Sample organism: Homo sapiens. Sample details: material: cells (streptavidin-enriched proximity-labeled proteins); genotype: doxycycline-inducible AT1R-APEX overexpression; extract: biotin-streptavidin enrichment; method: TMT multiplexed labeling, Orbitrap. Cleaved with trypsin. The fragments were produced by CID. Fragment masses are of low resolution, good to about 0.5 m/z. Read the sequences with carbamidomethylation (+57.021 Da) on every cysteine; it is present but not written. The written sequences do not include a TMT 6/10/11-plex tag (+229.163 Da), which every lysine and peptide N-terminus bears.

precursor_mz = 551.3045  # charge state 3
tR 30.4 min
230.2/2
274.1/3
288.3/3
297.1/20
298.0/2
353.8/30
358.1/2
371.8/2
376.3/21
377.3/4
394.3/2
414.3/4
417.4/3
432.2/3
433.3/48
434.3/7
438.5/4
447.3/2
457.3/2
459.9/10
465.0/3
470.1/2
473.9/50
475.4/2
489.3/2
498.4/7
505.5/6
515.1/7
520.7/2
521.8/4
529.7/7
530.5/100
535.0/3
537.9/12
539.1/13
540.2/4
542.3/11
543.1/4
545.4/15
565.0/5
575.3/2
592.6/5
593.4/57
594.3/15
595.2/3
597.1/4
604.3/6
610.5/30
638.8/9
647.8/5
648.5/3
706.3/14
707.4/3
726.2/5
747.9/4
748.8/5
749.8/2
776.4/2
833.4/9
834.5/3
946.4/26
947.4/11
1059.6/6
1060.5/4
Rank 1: GVETCGILCGK
Estimated confidence: near certain, 99%
Modified residues: only the fixed ones
Chemical formula: C64[13C]8H124N16[15N]2O21S2
Mass error: +4.7 ppm
Matched intensity: 73%
Cleavages seen: 6 of 10
Organism: Homo sapiens
Precursor neutral mass: 1650.892 Da
Fragment ions:
297.1: y3++
353.8: y4++
376.3: y1+
377.3: y1+ M+1
433.3: y2+
434.3: y2+ M+1
473.9: b7++
530.5: b8++
545.4: prec-H2O+++
575.3: y3-H2O+
593.4: y3+
594.3: y3+ M+1
610.5: b9++
638.8: b10++
706.3: y4+
707.4: y4+ M+1
776.4: b5+
833.4: b6+
834.5: b6+ M+1
946.4: b7+
947.4: b7+ M+1
1059.6: b8+
1060.5: b8+ M+1